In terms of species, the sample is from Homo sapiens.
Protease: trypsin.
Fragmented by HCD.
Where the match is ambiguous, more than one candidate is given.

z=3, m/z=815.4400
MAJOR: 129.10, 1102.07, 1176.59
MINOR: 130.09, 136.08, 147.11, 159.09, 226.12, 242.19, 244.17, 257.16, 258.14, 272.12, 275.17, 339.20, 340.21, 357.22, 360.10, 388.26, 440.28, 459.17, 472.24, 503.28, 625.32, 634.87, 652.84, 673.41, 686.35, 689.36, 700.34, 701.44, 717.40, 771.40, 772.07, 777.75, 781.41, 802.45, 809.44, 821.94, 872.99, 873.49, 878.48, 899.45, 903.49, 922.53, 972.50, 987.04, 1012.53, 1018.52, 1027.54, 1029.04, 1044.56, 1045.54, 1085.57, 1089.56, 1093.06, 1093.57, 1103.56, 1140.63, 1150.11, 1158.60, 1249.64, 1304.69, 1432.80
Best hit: LKDDEVAQLKKSADTLWDIQK (secure)
Error: +0.9 ppm | Bonds covered: 19 of 20 | Species: Homo sapiens | Observed mass: 2443.298 Da
What each peak is:
- 129.10: y1-H2O
- 130.09: y1-NH3
- 147.11: y1
- 159.09: immonium W
- 242.19: b2
- 257.16: y2-H2O
- 258.14: y2-NH3
- 275.17: y2
- 339.20: b3-H2O
- 357.22: b3
- 360.10: internal DDE
- 388.26: y3
- 459.17: internal DDEV
- 472.24: b4
- 503.28: y4
- 634.87: b11++
- 652.84: y11++
- 689.36: y5
- 777.75: y20+++
- 802.45: y6
- 809.44: prec-H2O+++
- 821.94: b15++
- 872.99: y15++
- 873.49: y15++ isotope
- 878.48: b16++
- 899.45: b8
- 903.49: y7
- 922.53: y16++
- 987.04: y17++
- 1012.53: b9
- 1018.52: y8
- 1029.04: b18++
- 1044.56: y18++
- 1085.57: b19++
- 1089.56: y9
- 1093.06: y19-H2O++
- 1093.57: y19-NH3++
- 1102.07: y19++
- 1140.63: b10
- 1176.59: y10
- 1304.69: y11
- 1432.80: y12